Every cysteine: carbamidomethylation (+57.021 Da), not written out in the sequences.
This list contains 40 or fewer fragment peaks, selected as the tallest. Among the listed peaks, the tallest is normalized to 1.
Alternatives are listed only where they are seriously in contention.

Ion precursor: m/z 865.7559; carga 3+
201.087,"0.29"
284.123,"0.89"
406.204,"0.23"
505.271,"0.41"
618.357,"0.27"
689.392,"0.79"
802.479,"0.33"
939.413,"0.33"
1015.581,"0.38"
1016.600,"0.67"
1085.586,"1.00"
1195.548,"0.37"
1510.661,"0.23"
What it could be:
1. GASIEDAVSHLDWEPGEIAIVGSSR: 0.90
PTMs: none | Elemental formula: C112H175N31O40 | Calculated mass: 2594.2613 Da | Precursor mass error: -5.9 ppm | Explained intensity: 73% | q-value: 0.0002 | Measured neutral mass: 2594.246 Da | Stretches of unproven order: G1-D12, W13-E14, P15-E17, G22-R25
Ions assigned:
406.204: y4
505.271: y5
618.357: y6
689.392: y7
802.479: y8
1085.586: y11
1195.548: b12
1510.661: b14
284.123: int(EPG)

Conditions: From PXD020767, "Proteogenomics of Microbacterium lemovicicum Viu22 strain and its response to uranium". Sampled organism(s): Microbacterium sp. LEw-1055. The sample: strain: Viu22. Enzyme used for proteolysis: trypsin. Note that the instrument was Q Exactive HF.